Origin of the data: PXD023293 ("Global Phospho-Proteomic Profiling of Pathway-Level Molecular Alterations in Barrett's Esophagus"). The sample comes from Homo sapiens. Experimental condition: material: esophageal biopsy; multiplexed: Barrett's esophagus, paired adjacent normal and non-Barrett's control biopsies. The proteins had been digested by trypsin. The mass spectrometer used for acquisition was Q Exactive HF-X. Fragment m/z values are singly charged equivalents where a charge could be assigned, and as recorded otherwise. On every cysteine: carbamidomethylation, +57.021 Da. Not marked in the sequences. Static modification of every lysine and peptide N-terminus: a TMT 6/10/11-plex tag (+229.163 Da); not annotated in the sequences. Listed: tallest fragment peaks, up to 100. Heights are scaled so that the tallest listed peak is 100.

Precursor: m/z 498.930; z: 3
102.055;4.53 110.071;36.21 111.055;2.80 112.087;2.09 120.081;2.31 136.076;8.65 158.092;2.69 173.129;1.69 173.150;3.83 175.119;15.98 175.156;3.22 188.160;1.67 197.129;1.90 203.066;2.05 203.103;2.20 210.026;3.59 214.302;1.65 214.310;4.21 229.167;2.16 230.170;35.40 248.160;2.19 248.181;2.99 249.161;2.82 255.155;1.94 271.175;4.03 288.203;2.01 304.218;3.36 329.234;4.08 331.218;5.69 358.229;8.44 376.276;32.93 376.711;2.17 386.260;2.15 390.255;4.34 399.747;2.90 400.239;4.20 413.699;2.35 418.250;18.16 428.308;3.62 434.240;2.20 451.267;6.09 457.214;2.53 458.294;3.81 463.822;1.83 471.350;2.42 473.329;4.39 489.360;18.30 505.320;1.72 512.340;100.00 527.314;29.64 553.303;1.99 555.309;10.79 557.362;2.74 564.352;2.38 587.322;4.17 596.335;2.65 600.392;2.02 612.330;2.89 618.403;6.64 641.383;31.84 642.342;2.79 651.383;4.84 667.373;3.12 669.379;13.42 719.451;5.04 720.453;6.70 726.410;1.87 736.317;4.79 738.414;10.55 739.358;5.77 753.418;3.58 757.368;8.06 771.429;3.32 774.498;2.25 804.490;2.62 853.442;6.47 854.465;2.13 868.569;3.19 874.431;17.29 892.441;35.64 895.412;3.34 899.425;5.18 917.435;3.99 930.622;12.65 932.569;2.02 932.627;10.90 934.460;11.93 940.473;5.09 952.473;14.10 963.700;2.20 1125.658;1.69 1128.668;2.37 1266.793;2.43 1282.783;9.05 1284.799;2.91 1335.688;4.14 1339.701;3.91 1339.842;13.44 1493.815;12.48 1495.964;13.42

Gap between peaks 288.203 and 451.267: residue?
A difference of 163.064 is observed; it matches tyrosine (Y), residue mass 163.063.

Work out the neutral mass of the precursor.
In daltons, 1493.768, from (m/z − 1.00728) × 3.

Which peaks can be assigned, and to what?
175.119: y1 +R
288.203: y2 +L
451.267: y3 +Y
564.352: y4 +I
651.383: y5 +S
738.414: y6 +S
853.442: y7 +D
940.473: y8 +S
331.218: b1 +T
418.250: b2 +S
555.309: b3 +H
642.342: b4 +S
757.368: b5 +D
158.092: y1-NH3
271.175: y2-NH3
434.240: y3-NH3
400.239: b2-H2O
739.358: b5-H2O
413.699: b6-H2O^2
457.214: b7-H2O^2
390.255: a2
527.314: a3
110.071: imm(H)
112.087: imm(R-NH3)
136.076: imm(Y)
230.170: whole tag

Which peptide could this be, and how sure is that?
TSHSDSSIYLR, confident, 99%